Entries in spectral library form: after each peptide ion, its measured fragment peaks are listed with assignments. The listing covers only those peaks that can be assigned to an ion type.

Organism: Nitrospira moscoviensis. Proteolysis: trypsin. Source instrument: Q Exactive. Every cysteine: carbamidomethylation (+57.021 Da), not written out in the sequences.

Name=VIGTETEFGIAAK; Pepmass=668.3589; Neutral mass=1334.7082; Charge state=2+
ProductMz I(rel) annotation
102.055 5 Imm-E
120.080 3 Imm-F
129.102 9 y1-H2O
130.086 5 y1-NH3
141.065 4 int GT-H2O
143.117 3 int IG-CO
147.112 11 y1
159.076 3 int GT
171.112 4 int IG
185.164 100 a2
213.085 4 int TE-H2O
213.158 23 b2
218.148 9 y2
231.096 4 int TE
270.180 5 b3
289.185 14 y3
402.267 4 y4
459.292 10 y5
553.276 3 y11-H2O++
606.357 12 y6
836.453 9 y8
1123.553 20 y11
END
Probability: 0.99

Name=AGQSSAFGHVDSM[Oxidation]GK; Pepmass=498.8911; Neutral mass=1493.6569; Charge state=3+
ProductMz I(rel) annotation
110.071 73 Imm-H
120.081 50 Imm-F
129.065 62 b2
129.102 100 y1-H2O
147.112 40 y1
186.123 28 y2-H2O
204.134 36 y2
257.122 19 b3
553.225 30 y5
619.770 28 y12++
652.295 25 y6
846.374 22 y8
END
Probability: 0.99